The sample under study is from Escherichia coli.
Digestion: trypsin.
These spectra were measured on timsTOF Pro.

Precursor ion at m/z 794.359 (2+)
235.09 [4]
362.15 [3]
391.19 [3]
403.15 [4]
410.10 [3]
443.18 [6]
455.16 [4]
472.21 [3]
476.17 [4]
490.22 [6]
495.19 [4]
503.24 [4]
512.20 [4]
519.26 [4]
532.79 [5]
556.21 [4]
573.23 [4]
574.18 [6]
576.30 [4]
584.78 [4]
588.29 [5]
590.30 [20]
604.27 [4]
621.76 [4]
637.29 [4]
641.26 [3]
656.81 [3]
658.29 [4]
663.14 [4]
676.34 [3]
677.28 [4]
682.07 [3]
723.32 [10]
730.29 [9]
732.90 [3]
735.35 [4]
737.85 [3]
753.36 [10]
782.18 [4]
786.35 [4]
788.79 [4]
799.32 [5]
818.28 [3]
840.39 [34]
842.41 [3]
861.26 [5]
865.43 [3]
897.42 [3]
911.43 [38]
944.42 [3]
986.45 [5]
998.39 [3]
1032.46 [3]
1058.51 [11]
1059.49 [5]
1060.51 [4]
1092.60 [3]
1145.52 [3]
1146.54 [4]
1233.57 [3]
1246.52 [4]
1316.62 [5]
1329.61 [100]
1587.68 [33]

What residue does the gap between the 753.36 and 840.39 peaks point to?
Gap: 87.03 | Match: serine (S) | Residue mass: 87.03

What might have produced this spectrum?
EEPSSFASYGTWAR
Certainty: very strong

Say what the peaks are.
b4 443.18, internal PSSFA 490.22, b5-H2O 512.20, y5 590.30, y12-NH3++ 656.81, b6 677.28, b7-H2O 730.29, y6-H2O 735.35, y6 753.36, y7 840.39, y8 911.43, b9 998.39, y9 1058.51, y10 1145.52, y12 1329.61